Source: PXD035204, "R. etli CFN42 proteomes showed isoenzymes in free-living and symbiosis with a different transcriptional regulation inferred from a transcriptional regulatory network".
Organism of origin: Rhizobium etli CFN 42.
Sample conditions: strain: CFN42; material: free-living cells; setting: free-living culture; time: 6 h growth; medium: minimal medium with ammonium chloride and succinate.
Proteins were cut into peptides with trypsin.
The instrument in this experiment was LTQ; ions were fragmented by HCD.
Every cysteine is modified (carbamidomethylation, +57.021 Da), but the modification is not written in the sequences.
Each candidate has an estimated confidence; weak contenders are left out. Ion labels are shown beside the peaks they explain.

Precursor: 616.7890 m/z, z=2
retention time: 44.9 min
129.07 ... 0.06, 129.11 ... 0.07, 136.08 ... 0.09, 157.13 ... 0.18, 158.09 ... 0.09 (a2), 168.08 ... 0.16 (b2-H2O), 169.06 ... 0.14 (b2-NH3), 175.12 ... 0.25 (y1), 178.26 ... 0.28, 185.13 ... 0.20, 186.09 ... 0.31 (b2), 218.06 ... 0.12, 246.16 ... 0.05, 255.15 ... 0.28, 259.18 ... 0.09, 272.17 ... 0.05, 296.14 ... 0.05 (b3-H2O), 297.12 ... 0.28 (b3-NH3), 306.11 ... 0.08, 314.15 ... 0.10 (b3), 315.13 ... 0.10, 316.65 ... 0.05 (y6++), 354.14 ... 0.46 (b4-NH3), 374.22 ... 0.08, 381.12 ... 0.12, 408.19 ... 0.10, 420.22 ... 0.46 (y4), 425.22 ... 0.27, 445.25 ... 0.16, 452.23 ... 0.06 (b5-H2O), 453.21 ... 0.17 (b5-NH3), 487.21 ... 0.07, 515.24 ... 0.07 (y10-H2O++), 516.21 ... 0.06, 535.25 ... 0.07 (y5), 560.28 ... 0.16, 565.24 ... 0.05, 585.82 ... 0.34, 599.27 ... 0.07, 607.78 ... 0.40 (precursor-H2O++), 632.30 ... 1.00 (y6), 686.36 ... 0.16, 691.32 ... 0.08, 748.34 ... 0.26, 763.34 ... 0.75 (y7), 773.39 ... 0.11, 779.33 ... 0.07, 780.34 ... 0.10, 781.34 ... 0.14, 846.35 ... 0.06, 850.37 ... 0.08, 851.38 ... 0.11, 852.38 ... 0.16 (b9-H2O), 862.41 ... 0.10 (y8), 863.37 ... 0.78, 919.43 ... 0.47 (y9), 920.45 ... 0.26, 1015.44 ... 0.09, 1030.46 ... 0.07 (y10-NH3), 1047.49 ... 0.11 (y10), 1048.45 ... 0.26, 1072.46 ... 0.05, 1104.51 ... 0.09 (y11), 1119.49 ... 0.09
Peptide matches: {"QGQGVMPDGTSR": "99%"}
Formula: C48H81N17O19S
Theoretical neutral mass: 1231.5615 Da
Error: +1.6 ppm
Matched intensity: 50%
Bond coverage: 9 of 11
Order taken from the database: G9-S11